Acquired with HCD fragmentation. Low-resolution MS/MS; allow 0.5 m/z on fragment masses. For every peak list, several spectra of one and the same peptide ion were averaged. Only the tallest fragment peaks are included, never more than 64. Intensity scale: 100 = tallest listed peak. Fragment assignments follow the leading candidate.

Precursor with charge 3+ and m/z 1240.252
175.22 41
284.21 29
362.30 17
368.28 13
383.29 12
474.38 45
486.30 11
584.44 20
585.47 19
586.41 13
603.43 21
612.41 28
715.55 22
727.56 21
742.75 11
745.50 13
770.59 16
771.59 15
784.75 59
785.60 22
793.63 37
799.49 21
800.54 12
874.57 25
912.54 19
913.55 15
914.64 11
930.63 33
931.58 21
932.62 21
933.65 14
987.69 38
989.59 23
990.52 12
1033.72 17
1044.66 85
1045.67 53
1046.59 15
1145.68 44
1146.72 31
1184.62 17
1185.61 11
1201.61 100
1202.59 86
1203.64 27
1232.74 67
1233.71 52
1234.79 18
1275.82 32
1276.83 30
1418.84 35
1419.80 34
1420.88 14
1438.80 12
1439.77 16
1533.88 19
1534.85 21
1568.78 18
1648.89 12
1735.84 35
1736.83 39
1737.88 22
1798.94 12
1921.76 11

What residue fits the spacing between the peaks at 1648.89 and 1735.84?
Gap of 86.95 observed, consistent with residue mass 87.03 for serine (S).

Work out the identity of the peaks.
- 175.22: y1
- 474.38: y3
- 715.55: y5
- 930.63: y8
- 987.69: y9
- 1044.66: y10
- 1145.68: y11
- 1232.74: y12
- 1418.84: y14
- 1533.88: y15
- 1648.89: y16
- 1735.84: y17
- 612.41: b5
- 912.54: b7
- 1201.61: b10
- 793.63: b13++
- 799.49: y6-NH3
- 1184.62: b10-NH3
- 1568.78: b13-NH3
- 584.44: y4-H2O or a5
- 800.54: y6-NH3 isotope
- 931.58: y8 isotope
- 1045.67: y10 isotope
- 1146.72: y11 isotope
- 1185.61: b10-NH3 isotope
- 1202.59: b10 isotope
- 1233.71: y12 isotope
- 1419.80: y14 isotope
- 1534.85: y15 isotope
- 1736.83: y17 isotope

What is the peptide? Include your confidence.
IVDFHWNSSDPWTIVSVSDDGESTGGGGTLQIWR [0.99]

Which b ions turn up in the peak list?
b5, b7, b10 and b13.

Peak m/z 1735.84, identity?
m/z 1735.84 is labelled y17, which refers to the last 17 residues (SDDGESTGGGGTLQIWR), charge 1+.

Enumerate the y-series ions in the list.
y1, y3, y5, y8, y9, y10, y11, y12, y14, y15, y16 and y17.

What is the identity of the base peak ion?
m/z 1201.61 is assigned as b10, that is, the first 10 residues (IVDFHWNSSD), charge 1+.